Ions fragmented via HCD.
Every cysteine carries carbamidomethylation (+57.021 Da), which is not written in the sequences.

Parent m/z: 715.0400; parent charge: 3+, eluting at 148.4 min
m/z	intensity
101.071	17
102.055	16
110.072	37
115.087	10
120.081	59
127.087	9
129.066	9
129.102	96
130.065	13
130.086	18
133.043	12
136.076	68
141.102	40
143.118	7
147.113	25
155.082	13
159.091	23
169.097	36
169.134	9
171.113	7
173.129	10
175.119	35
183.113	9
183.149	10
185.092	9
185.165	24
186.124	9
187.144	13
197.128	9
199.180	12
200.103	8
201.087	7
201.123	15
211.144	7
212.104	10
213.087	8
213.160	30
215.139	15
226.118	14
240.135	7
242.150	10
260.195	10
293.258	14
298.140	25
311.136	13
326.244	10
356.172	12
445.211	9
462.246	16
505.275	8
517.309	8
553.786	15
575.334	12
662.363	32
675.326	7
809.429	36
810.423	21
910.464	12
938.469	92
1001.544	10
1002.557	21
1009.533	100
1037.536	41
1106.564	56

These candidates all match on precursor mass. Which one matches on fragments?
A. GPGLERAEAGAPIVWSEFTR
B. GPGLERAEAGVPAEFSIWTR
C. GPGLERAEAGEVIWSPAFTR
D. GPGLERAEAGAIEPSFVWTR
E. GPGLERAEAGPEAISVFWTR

Which one? B, GPGLERAEAGVPAEFSIWTR. Matched b and y fragment ions: 8 for A, 11 for B, 5 for C, 6 for D and 6 for E.

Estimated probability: 90%
Fragment ions: 175.119 y1, 462.246 y3, 575.334 y4, 662.363 y5, 809.429 y6, 1106.564 y9, 553.786 y9²⁺, 155.082 b2, 212.104 b3, 938.469 b10, 1037.536 b11, 127.087 a2, 298.140 internal-PAE, 445.211 internal-PAEF, 102.055 imm(E), 120.081 imm(F), 159.091 imm(W)